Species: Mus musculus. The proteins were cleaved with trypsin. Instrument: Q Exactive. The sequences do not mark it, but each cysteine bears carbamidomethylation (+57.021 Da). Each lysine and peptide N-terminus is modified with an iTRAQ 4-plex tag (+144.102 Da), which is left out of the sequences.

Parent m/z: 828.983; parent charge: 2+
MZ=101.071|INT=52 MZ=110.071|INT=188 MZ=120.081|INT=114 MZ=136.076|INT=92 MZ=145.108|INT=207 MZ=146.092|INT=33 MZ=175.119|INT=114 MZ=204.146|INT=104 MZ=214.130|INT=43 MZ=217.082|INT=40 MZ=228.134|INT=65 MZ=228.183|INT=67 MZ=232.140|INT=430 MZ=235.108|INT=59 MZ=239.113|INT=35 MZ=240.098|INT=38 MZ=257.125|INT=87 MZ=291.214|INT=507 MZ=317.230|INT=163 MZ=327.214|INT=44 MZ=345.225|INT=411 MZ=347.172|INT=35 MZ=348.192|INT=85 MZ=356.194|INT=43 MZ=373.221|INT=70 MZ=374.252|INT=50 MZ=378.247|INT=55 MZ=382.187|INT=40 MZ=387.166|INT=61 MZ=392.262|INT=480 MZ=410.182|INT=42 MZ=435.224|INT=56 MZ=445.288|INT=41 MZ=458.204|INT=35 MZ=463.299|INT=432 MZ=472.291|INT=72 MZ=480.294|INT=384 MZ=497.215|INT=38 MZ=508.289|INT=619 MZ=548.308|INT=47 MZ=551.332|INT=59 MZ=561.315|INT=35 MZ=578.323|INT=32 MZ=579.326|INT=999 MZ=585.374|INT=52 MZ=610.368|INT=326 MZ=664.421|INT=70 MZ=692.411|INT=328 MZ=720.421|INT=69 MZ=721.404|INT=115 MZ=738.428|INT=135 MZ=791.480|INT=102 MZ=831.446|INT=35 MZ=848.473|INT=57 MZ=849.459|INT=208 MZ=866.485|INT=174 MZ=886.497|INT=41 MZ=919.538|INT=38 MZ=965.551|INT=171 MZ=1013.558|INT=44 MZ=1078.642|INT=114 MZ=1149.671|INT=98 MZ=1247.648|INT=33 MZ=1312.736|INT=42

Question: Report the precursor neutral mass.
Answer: 1655.951 Da, the result of (m/z minus 1.00728) times 2.

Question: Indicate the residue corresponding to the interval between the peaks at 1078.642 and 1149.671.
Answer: Observed 71.029, residue mass 71.037, matched to alanine (A).

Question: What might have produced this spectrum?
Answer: SLYALVQQFATK, probability 0.99

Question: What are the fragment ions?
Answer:
- 101.071: imm(Q)
- 120.081: imm(F)
- 136.076: imm(Y)
- 145.108: intact tag
- 204.146: a1
- 228.134: int. VQ
- 232.140: b1
- 235.108: int. YA
- 257.125: int. QQ
- 291.214: y1
- 317.230: a2
- 327.214: b2-H2O
- 345.225: b2
- 347.172: int. QFA
- 348.192: int. LYA
- 356.194: int. VQQ
- 374.252: y2-H2O
- 392.262: y2
- 445.288: y3-H2O
- 463.299: y3
- 480.294: a3
- 508.289: b3
- 551.332: a4
- 561.315: b4-H2O
- 579.326: b4
- 610.368: y4
- 692.411: b5
- 720.421: y5-H2O
- 721.404: y5-NH3
- 738.428: y5
- 791.480: b6
- 848.473: y6-H2O
- 849.459: y6-NH3
- 866.485: y6
- 919.538: b7
- 965.551: y7
- 1078.642: y8
- 1149.671: y9
- 1312.736: y10